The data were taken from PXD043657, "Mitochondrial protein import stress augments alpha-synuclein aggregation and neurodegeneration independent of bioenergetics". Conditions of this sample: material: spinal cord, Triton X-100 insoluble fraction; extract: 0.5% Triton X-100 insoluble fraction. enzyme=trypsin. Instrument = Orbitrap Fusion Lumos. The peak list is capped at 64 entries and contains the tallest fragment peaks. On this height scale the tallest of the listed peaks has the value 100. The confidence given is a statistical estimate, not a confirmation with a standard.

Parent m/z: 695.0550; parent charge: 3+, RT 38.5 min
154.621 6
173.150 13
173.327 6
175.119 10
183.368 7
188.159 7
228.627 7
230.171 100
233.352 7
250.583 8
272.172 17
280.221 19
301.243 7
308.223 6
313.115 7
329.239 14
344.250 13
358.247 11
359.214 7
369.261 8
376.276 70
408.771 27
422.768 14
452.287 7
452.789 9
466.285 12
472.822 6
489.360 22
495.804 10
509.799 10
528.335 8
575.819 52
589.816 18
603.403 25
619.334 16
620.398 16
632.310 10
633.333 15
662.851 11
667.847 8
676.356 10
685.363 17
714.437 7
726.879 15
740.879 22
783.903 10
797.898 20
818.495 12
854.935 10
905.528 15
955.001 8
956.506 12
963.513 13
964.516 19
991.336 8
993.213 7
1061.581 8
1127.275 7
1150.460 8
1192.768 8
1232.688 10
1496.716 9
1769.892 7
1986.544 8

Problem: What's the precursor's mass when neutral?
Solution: 2082.143 Da. Working: subtract the proton mass 1.00728 from the m/z, then multiply by 3.

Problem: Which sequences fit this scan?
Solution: (tmt)-K(tmt)QESSC(cam)SSQNIK(tmt) - almost certain, 99%

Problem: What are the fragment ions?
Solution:
mz,ion
230.171,cleaved tag
376.276,y1
603.403,y3
740.879,b9++
489.360,y2
797.898,b10++
589.816,b6++
905.528,y6
633.333,b7++
422.768,b3++
466.285,b4++
818.495,y5
358.247,b2++
509.799,b5++
1496.716,y11
667.847,b8-H2O++
714.437,y4-NH3

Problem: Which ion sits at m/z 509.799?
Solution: What appears at m/z 509.799 is b5++, namely the first 5 residues (KQESS), charge 2+.